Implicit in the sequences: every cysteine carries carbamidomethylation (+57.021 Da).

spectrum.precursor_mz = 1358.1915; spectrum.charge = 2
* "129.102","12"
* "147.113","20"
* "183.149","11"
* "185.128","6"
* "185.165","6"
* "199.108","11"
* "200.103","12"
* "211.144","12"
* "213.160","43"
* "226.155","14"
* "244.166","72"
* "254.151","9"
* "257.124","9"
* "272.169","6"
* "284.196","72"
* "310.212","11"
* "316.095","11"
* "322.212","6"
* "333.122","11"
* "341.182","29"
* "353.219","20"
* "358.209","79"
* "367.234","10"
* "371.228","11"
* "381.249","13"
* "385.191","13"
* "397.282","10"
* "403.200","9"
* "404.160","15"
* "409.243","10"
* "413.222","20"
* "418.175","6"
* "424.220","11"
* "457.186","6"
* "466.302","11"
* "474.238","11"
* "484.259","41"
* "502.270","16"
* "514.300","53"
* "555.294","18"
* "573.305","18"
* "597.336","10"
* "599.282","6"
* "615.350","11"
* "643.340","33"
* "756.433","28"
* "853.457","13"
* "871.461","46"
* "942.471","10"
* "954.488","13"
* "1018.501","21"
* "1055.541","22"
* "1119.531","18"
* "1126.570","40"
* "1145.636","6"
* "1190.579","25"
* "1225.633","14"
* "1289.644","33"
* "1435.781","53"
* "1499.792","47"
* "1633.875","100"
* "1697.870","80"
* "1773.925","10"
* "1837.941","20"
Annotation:
ion	m/z
y1-H2O	129.102
y1	147.113
internal PI-CO	183.149
internal LA	185.128
a2	185.165
internal PT	199.108
internal AQ	200.103
internal PI	211.144
b2	213.160
y2-H2O	226.155
y2	244.166
internal AQG	257.124
b3	284.196
internal PIV	310.212
internal QGM(ox)	333.122
y3-NH3	341.182
y3	358.209
internal PIVA	381.249
b4	397.282
internal ALSM	403.200
internal AQGM(ox)	404.160
internal PTPI	409.243
internal SMAQ	418.175
b5-H2O	466.302
y5	514.300
b6-H2O	597.336
b6	615.350
y6	643.340
y7	756.433
b9-H2O	853.457
b9	871.461
y18-H2O 2+	942.471
y9-CH4SO	954.488
b10	1018.501
y10-CH4SO	1055.541
y10	1119.531
y11-CH4SO	1126.570
y11	1190.579
y12	1289.644
y14-CH4SO	1435.781
y14	1499.792
y16-CH4SO	1633.875
b17	1697.870
y18-CH4SO	1837.941
Match: VLALSMAQGM(ox)PTPIVATM(ox)DIEGVNPK
Conf.: fairly confident
Precursor error: -0.3 ppm
Share of listed intensity explained: 82%
Bonds covered: 17 of 25
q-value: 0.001
Protein match: Pre-rRNA-processing protein TSR1 homolog (LOC118262148, A0A9R0E2N4)
Residues: 172-197
Organism: Spodoptera frugiperda
Residues the ladder does not order: V1-L2, S5-M6, A7-G9, P11-T12, P13-I14, M18-D19, G22-V23

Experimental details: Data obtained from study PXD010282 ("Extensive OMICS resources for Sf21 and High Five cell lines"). Species listed for the study: Spodoptera frugiperda and Trichoplusia ni. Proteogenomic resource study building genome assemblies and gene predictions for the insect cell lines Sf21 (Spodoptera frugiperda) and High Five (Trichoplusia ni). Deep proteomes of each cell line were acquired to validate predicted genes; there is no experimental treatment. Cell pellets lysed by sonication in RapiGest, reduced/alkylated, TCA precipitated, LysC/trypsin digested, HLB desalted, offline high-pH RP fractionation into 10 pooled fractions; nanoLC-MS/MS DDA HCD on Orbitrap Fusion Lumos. Sample conditions: strain: Sf21; material: cells; extract: tryptic peptides, high pH reversed-phase prefractionated; method: MaxQuant Andromeda peak list, HCD FTMS. Proteins were proteolysed with trypsin. Note that fragments of known charge are reported as if singly charged.